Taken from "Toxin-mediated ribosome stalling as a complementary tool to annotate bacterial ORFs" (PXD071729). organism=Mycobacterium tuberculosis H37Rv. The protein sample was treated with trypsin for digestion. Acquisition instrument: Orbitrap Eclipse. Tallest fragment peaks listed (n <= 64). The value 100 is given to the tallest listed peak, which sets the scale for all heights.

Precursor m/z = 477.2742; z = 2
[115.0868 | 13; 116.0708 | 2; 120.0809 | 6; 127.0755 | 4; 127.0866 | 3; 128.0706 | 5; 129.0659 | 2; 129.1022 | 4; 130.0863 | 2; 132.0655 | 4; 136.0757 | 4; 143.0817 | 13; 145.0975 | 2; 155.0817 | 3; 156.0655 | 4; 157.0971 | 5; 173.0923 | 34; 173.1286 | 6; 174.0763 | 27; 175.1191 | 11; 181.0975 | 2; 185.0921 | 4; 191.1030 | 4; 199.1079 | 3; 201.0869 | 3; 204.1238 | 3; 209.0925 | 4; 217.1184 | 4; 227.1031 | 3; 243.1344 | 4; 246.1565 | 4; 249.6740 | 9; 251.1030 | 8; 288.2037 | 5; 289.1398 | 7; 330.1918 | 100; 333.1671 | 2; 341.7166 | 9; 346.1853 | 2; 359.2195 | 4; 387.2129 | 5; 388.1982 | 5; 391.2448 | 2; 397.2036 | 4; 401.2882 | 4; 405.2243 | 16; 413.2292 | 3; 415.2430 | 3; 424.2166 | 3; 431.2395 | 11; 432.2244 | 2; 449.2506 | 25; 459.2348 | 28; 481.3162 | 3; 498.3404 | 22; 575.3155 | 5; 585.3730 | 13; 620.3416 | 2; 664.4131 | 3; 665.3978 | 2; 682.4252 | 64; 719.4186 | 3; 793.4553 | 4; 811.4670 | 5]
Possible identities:
#1 AAEPSPLLR | confident, 99%
Elemental formula: C42H72N12O13; Matched intensity: 31%; Source protein: Putative diacyglycerol O-acyltransferase Rv2484c (Rv2484c, P9WKB3); Position in protein: 241-249; Taxon: Mycobacterium tuberculosis; Precursor neutral mass: 952.534 Da
Annotated peaks:
[115.0868 | 13 [a2]; 116.0708 | 2 [none]; 120.0809 | 6 [none]; 127.0755 | 4 [none]; 127.0866 | 3 [none]; 128.0706 | 5 [none]; 129.0659 | 2 [none]; 129.1022 | 4 [none]; 130.0863 | 2 [none]; 132.0655 | 4 [none]; 136.0757 | 4 [none]; 143.0817 | 13 [b2]; 145.0975 | 2 [none]; 155.0817 | 3 [none]; 156.0655 | 4 [none]; 157.0971 | 5 [none]; 173.0923 | 34 [none]; 173.1286 | 6 [none]; 174.0763 | 27 [none]; 175.1191 | 11 [y1]; 181.0975 | 2 [none]; 185.0921 | 4 [none]; 191.1030 | 4 [none]; 199.1079 | 3 [none]; 201.0869 | 3 [none]; 204.1238 | 3 [none]; 209.0925 | 4 [none]; 217.1184 | 4 [none]; 227.1031 | 3 [none]; 243.1344 | 4 [none]; 246.1565 | 4 [none]; 249.6740 | 9 [y4^2]; 251.1030 | 8 [none]; 288.2037 | 5 [y2]; 289.1398 | 7 [none]; 330.1918 | 100 [none]; 333.1671 | 2 [none]; 341.7166 | 9 [y6^2]; 346.1853 | 2 [none]; 359.2195 | 4 [none]; 387.2129 | 5 [none]; 388.1982 | 5 [none]; 391.2448 | 2 [none]; 397.2036 | 4 [none]; 401.2882 | 4 [y3]; 405.2243 | 16 [none]; 413.2292 | 3 [none]; 415.2430 | 3 [none]; 424.2166 | 3 [none]; 431.2395 | 11 [none]; 432.2244 | 2 [none]; 449.2506 | 25 [none]; 459.2348 | 28 [none]; 481.3162 | 3 [y4-17]; 498.3404 | 22 [y4]; 575.3155 | 5 [none]; 585.3730 | 13 [y5]; 620.3416 | 2 [none]; 664.4131 | 3 [y6-18]; 665.3978 | 2 [y6-17]; 682.4252 | 64 [y6]; 719.4186 | 3 [none]; 793.4553 | 4 [y7-18]; 811.4670 | 5 [y7]]